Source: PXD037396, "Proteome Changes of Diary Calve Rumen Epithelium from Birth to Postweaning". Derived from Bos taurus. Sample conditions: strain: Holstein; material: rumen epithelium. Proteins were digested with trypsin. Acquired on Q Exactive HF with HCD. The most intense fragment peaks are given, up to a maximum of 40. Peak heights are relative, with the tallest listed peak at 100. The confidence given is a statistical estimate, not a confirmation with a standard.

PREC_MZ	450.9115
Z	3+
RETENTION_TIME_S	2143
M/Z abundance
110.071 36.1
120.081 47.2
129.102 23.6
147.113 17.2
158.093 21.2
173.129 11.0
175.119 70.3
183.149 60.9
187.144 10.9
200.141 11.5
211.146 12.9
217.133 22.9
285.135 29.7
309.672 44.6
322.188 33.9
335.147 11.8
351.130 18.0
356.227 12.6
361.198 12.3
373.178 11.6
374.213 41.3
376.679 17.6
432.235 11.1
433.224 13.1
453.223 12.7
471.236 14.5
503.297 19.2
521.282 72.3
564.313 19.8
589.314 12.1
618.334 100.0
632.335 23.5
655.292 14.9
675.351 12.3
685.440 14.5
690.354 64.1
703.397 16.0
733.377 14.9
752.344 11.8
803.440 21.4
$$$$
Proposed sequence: KNIFETPFQAR
Assignment confidence: 99%
Other candidates: -
Modified residues: none; Theoretical neutral mass: 1349.7092 Da; Error: +2.6 ppm; Backbone bonds with an ion: 7 of 10; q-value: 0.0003; Source protein: Lactadherin (MFGE8, Q95114); Protein's organism: Bos taurus; Neutral mass: 1349.713 Da; Order not fixed by the main ion series: K1-I3, Q9-A10
Matched peaks: 175.119 = y1, 374.213 = y3, 521.282 = y4, 618.334 = y5, 309.672 = y5 2+, 356.227 = b3, 503.297 = b4, 632.335 = b5, 158.093 = y1-NH3, 120.081 = imm. F